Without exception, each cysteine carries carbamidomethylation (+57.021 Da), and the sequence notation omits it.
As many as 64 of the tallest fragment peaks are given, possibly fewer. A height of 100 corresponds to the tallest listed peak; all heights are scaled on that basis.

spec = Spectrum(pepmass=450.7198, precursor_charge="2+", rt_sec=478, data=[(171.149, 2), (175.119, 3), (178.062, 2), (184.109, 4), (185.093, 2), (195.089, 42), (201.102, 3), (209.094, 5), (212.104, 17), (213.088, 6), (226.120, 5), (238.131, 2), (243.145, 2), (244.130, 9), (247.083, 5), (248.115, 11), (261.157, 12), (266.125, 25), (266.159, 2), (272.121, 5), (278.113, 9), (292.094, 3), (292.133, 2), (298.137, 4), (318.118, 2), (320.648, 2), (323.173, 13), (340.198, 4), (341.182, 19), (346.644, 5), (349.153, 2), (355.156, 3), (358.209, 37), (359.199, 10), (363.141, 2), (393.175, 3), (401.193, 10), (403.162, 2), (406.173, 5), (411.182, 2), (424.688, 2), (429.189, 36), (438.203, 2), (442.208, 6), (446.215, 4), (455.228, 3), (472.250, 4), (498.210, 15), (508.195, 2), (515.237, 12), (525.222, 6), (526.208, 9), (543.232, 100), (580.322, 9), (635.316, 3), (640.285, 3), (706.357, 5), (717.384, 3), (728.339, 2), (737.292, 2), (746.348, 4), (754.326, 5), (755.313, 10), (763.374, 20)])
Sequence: HGAYNPNK
Posterior probability: 0.99
Mods: none; Share of listed intensity explained: 76%; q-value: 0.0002; Residues whose order the peaks leave open: none
Peaks accounted for: 184.109: NP-CO internal; 195.089: b2; 212.104: NP internal; 238.131: a3; 243.145: y2-H2O; 244.130: y2-NH3; 248.115: b3-H2O; 261.157: y2; 266.125: b3; 272.121: b5(2+); 278.113: YN internal; 320.648: b6(2+); 340.198: y3-H2O; 341.182: y3-NH3; 349.153: AYN internal; 358.209: y3; 401.193: a4; 406.173: GAYN internal; 411.182: b4-H2O; 429.189: b4; 442.208: prec-NH3(2+); 455.228: y4-NH3; 472.250: y4; 515.237: a5; 525.222: b5-H2O; 526.208: b5-NH3; 543.232: b5; 635.316: y5; 640.285: b6; 706.357: y6; 746.348: y7-NH3; 754.326: b7; 763.374: y7

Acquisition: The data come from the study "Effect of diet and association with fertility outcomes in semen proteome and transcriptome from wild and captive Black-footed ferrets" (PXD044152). Material from Mustela nigripes was analysed. The sample: material: semen (pooled by diet group); method: C18 nanoLC 60 min, Orbitrap Exploris 480, data-dependent acquisition. Digestion protease: trypsin.